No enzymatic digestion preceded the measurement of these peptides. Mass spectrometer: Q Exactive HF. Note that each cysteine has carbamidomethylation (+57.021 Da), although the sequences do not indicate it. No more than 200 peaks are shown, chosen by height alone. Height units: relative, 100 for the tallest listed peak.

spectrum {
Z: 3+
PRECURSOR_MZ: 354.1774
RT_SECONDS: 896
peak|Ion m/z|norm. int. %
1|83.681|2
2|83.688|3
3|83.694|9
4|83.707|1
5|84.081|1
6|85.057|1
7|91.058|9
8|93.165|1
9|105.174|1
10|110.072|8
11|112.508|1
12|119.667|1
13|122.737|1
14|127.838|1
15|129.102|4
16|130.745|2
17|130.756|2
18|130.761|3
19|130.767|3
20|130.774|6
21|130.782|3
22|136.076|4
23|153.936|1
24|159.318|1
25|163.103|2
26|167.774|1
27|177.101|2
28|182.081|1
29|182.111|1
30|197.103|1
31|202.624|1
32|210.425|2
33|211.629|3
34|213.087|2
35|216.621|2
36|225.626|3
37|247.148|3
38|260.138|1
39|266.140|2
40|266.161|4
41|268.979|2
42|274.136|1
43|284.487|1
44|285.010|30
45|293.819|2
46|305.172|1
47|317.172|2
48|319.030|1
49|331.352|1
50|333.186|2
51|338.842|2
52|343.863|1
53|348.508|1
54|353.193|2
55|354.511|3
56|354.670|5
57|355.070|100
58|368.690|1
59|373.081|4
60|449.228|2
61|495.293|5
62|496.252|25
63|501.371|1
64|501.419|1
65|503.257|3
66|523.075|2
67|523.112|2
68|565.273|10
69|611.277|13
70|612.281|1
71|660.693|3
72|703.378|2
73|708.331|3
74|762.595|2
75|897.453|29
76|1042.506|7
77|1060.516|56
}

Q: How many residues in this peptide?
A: 9 residues in total.

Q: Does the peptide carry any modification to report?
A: No, none to report.

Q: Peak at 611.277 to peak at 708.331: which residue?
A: The match is proline (P): gap 97.054, residue mass 97.053.

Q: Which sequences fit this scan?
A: HKSPDGRTY
Chance of being right: 99%
Other possibilities: none found

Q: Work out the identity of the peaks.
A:
182.081 y1
496.252 y4
611.277 y5
708.331 y6
266.161 b2
177.101 b3^2+
225.626 b4^2+
565.273 b5
216.621 b4-18^2+
274.136 b5-18^2+
1060.516 parent
84.081 imm. K-17
110.072 imm. H
136.076 imm. Y
612.281 y5 isotope

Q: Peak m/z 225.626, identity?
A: m/z 225.626, ion b4^2+, the first 4 residues (HKSP), charge 2+.

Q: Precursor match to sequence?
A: Using the theoretical m/z of 354.1772, one obtains an error of +0.6 ppm.

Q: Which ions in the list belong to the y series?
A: y1, y4, y5 and y6.

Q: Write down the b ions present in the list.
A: b2, b3, b4 and b5.